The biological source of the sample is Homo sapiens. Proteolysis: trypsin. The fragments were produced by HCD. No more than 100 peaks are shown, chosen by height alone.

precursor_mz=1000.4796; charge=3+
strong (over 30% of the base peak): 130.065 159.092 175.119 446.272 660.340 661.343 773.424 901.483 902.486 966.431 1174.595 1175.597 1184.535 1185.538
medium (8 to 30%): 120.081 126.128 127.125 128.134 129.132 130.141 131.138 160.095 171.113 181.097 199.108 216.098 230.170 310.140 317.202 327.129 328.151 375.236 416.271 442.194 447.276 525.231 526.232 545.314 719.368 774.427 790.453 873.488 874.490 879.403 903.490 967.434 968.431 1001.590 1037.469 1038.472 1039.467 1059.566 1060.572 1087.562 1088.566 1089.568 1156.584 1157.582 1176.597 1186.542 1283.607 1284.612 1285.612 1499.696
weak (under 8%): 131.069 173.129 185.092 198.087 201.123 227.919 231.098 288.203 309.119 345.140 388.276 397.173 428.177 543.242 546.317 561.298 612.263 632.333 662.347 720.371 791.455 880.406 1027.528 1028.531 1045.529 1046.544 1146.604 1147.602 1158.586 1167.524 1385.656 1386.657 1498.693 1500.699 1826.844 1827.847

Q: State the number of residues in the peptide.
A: Its length is 25 residues.

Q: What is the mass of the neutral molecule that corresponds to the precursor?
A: In daltons, 2998.417, from (m/z − 1.00728) × 3.

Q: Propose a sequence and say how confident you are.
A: (+229.16)-SVEDLQWSPTENTVFASC(+57.02)SADASIR
Estimated probability: 99%

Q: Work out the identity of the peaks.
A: imm(F) = 120.081; reporter ion = 126.128; reporter ion = 127.125; reporter ion = 128.134; reporter ion = 129.132; reporter ion = 130.141; reporter ion = 131.138; imm(W) = 159.092; imm(W) iso1 = 160.095; int PT-CO = 171.113; int TV-CO = 173.129; y1 = 175.119; int PT-H2O = 181.097; int SP = 185.092; int NT-H2O = 198.087; int PT = 199.108; int TV = 201.123; int NT = 216.098; tag ion = 230.170; int TE = 231.098; y2 = 288.203; int PTE-H2O = 310.140; b1 = 317.202; int TEN-H2O = 327.129; int PTE = 328.151; int TEN = 345.140; y3 = 375.236; a2 = 388.276; b2 = 416.271; int PTEN = 442.194; y4 = 446.272; y4 iso1 = 447.276; int PTENT = 543.242; b3 = 545.314; b3 iso1 = 546.317; y5 = 561.298; y6 = 632.333; b4 = 660.340; b4 iso1 = 661.343; b4 iso2 = 662.347; y7 = 719.368; y7 iso1 = 720.371; b5 = 773.424; b5 iso1 = 774.427; a6 = 873.488; a6 iso1 = 874.490; y8 = 879.403; y8 iso1 = 880.406; b6 = 901.483; b6 iso1 = 902.486; b6 iso2 = 903.490; y9 = 966.431; y9 iso1 = 967.434; y9 iso2 = 968.431; y10 = 1037.469; y10 iso1 = 1038.472; y10 iso2 = 1039.467; a7 = 1059.566; a7 iso1 = 1060.572; b7 = 1087.562; b7 iso1 = 1088.566; b7 iso2 = 1089.568; a8 = 1146.604; a8 iso1 = 1147.602; b8-H2O = 1156.584; b8-H2O iso1 = 1157.582; b8-H2O iso2 = 1158.586; b8 = 1174.595; b8 iso1 = 1175.597; b8 iso2 = 1176.597; y11 = 1184.535; y11 iso1 = 1185.538; y11 iso2 = 1186.542; y12 = 1283.607; y12 iso1 = 1284.612; y12 iso2 = 1285.612; y14 = 1498.693; y14 iso1 = 1499.696; y14 iso2 = 1500.699